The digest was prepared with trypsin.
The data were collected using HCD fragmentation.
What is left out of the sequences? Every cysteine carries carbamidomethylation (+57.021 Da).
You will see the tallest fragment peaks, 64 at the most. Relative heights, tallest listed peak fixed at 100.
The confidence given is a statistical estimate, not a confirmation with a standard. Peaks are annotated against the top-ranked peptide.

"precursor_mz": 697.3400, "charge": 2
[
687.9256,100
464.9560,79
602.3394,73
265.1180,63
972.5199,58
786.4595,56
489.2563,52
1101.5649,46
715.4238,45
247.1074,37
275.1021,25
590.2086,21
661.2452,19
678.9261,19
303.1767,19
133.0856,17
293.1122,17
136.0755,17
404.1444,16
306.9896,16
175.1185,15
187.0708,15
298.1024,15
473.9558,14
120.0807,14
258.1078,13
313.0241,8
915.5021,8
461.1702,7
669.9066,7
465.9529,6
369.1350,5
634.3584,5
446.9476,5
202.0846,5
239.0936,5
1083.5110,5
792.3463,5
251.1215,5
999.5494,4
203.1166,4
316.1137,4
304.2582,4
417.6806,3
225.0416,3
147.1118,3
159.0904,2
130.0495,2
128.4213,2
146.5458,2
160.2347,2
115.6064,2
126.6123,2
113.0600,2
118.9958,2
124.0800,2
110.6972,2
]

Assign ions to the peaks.
136.08,imm Y
159.09,imm W
175.12,y1+
187.07,int(EG)
258.11,int(GEA)
265.12,a2+
275.10,b2-H2O+
293.11,b2+
298.10,int(EGE-H2O)
303.18,y2+
316.11,int(EGE)
404.14,b3-H2O+
461.17,b4-H2O+
489.26,y3+
590.21,b5-H2O+
602.34,y4+
661.25,b6-H2O+
715.42,y5+
786.46,y6+
792.35,b7+
915.50,y7+
972.52,y8+
1101.56,y9+

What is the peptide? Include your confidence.
#1 EYEGEAILWQR: almost certain